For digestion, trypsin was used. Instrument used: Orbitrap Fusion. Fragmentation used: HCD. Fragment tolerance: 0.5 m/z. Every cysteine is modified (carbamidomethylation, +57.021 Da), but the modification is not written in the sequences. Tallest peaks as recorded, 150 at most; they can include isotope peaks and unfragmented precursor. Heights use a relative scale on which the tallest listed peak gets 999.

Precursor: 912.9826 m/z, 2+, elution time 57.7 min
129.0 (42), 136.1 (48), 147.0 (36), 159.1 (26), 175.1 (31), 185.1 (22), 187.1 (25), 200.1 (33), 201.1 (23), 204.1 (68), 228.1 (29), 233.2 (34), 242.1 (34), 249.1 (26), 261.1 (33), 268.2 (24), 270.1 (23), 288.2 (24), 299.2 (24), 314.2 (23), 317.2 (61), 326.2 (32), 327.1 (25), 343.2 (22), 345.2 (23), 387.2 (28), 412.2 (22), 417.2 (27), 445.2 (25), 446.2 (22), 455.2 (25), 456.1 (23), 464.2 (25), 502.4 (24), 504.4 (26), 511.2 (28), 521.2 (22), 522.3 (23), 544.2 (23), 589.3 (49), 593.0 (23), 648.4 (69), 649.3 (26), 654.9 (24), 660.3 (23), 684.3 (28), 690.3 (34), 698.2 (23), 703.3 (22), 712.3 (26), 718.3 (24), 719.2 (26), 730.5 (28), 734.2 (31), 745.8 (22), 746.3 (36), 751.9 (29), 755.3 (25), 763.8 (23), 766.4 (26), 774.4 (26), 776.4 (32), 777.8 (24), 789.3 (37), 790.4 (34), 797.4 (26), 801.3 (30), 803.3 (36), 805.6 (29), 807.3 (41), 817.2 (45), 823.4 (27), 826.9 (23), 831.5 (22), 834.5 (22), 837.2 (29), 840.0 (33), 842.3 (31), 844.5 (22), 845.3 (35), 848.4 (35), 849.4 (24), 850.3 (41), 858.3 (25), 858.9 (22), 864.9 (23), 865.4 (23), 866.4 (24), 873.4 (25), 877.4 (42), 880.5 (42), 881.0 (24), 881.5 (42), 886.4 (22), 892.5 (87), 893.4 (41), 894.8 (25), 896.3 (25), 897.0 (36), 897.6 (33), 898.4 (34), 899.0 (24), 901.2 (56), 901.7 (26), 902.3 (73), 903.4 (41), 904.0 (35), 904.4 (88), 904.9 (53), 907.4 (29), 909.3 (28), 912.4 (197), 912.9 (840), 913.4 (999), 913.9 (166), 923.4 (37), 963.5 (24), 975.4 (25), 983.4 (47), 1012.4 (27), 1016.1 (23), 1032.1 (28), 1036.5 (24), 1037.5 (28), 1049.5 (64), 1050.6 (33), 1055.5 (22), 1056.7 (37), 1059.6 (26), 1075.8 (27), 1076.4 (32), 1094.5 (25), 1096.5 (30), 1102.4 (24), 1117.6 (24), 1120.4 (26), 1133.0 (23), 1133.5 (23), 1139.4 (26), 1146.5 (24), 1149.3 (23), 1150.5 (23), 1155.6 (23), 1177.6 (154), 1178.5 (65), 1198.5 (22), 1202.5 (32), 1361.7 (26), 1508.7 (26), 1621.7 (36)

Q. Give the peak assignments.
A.
* 147.0 = y1
* 187.1 = y2-NH3
* 204.1 = y2
* 299.2 = y3-H2O
* 317.2 = y3
* 544.2 = b4-NH3
* 589.3 = b9^2+
* 648.4 = y6
* 649.3 = y6 M+1
* 690.3 = b5
* 776.4 = y7
* 789.3 = b6
* 902.3 = b7
* 903.4 = b7 M+1
* 904.4 = parent-H2O^2+
* 904.9 = parent-NH3^2+
* 923.4 = y8
* 1036.5 = y9
* 1049.5 = b8
* 1050.6 = b8 M+1
* 1117.6 = y10-H2O
* 1177.6 = b9
* 1178.5 = b9 M+1
* 1508.7 = b12
* 1621.7 = b13

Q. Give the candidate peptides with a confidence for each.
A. FRCPEVLFQPSFIGK (secure)

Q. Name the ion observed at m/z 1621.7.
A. m/z 1621.7 represents b13, namely the first 13 residues (FRCPEVLFQPSFI), charge 1+.